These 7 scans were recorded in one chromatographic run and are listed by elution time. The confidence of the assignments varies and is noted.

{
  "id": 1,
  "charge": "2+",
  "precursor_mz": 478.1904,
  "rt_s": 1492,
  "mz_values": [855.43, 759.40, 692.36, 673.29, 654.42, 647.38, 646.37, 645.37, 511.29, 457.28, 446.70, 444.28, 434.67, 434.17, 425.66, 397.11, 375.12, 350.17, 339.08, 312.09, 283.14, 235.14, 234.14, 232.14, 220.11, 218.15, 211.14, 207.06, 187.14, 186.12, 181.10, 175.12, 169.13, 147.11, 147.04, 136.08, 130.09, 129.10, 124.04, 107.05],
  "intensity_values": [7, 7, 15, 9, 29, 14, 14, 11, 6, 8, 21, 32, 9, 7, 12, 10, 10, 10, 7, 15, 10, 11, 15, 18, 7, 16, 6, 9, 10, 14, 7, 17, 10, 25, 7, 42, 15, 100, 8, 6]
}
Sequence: none found

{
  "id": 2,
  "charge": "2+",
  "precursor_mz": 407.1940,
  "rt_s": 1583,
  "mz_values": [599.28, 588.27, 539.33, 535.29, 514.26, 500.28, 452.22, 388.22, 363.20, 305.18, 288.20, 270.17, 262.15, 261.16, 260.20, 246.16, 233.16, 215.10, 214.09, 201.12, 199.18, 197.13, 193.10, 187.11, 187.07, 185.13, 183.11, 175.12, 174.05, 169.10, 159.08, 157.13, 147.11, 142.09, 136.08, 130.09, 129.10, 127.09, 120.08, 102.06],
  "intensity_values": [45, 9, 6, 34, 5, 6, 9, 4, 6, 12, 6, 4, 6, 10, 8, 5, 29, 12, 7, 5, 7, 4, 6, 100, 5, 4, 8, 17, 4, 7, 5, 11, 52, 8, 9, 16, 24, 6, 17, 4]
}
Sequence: DVFM(+15.99)SAK (moderate)
Matched peaks:
187.11 a2
147.11 y1
599.28 y5
535.29 y5-64
129.10 y1-18
120.08 imm. F
130.09 y1-17
305.18 y3
215.10 b2
452.22 y4
159.08 internal-SA
201.12 y2-17
388.22 y4-64

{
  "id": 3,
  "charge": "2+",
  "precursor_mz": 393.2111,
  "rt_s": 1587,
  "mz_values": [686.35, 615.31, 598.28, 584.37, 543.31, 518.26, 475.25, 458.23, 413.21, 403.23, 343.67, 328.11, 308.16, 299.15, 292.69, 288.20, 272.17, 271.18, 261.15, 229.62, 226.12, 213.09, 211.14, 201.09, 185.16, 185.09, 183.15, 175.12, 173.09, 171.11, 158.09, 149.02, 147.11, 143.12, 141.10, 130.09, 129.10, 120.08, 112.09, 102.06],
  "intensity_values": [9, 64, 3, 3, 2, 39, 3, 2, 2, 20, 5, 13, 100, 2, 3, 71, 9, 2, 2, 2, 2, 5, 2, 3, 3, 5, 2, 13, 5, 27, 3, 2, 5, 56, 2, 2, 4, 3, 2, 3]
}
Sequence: VAPDDLR (high)
Elemental formula: C33H56N10O12 | Bond coverage: 6 of 6 | Residues the ladder does not order: none
Matched peaks:
308.16 y5(2+)
288.20 y2
615.31 y5
143.12 a2
518.26 y4
171.11 b2
403.23 y3
328.11 internal-PDD
175.12 y1
686.35 y6
343.67 y6(2+)
185.09 internal-PD-28
213.09 internal-PD
598.28 y5-17
158.09 y1-17
271.18 y2-17
112.09 imm. R-17
299.15 y5-18(2+)

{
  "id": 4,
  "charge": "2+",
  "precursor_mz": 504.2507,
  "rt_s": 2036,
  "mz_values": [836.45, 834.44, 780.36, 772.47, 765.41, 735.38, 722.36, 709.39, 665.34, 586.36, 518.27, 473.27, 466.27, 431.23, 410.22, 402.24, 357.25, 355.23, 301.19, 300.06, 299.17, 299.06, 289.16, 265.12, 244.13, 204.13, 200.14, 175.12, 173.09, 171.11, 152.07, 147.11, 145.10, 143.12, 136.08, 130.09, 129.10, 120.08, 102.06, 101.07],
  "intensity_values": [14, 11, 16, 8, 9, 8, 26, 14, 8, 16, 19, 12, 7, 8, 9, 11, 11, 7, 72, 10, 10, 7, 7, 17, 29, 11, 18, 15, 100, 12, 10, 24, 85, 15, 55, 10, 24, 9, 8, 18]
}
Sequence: ADVGFSGAAGR (high)
Elemental formula: C42H66N14O15 | Bond coverage: 5 of 10 | Species: Marchantia polymorpha | Residues the ladder does not order: A1-V3, G7-G10
Matched peaks:
722.36 y8
518.27 y6
175.12 y1
120.08 imm. F
431.23 y5
665.34 y7

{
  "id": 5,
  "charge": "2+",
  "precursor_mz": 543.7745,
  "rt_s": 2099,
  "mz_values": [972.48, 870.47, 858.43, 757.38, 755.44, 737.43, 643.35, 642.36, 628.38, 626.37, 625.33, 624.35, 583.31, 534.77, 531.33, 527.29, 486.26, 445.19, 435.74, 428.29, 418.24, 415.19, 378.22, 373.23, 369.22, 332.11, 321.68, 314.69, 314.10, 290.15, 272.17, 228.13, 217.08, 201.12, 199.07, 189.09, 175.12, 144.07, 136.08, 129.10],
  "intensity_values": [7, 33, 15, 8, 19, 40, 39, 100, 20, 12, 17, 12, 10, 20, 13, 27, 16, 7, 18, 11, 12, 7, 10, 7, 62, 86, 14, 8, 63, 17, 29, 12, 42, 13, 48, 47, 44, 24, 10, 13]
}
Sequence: DLSEQIEPR (moderate)
Matched peaks:
642.36 y5
175.12 y1
272.17 y2
534.77 prec-18(2+)
625.33 y5-17
486.26 y8(2+)
858.43 y7
321.68 y5(2+)
201.12 a2
624.35 y5-18
445.19 b4

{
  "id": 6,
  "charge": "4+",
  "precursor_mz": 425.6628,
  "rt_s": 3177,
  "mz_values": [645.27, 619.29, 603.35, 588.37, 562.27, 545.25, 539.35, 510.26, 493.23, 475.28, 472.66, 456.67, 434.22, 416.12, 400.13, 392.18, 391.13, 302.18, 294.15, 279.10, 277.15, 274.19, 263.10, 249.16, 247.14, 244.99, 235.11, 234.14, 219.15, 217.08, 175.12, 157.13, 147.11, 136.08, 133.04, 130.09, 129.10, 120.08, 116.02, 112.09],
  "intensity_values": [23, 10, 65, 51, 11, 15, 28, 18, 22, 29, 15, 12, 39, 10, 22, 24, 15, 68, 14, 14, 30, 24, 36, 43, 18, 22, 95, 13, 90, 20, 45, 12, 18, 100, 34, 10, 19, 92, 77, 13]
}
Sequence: none found

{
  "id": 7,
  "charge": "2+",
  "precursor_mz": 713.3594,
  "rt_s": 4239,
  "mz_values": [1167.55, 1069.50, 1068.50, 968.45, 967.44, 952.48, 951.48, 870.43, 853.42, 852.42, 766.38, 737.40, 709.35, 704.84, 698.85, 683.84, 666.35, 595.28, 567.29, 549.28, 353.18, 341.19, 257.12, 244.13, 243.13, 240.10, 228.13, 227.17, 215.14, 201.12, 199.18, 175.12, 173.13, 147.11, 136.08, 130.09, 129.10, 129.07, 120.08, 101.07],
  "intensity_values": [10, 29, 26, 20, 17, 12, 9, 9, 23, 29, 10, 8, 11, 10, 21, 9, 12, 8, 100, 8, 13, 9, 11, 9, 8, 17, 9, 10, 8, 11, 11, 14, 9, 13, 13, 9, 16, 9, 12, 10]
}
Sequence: no confident match
Part of the spectrum fits: QQLENLSGVVTDDAVPEGHK [z=3] - y1 147.11, b2 257.12, y3 341.19, y5 567.29, y6 666.35, y7 737.40, y8 852.42, b8 870.43, y10 1068.50

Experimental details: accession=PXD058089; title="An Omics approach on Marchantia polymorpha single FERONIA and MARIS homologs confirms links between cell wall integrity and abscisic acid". Source species: Marchantia polymorpha. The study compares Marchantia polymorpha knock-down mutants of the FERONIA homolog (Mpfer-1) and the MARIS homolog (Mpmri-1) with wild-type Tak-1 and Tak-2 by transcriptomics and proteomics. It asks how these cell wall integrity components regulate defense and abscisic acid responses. Recorded for this sample: run type: fraction series; material: thallus with rhizoids; pooled conditions: Tak-1, Tak-2, Mpfer-1, Mpmri-1; extract: strong cation exchange fractionation; fraction: SCX fraction 5. Proteins were proteolysed with trypsin. MS/MS on Q Exactive Plus, fragmentation by HCD.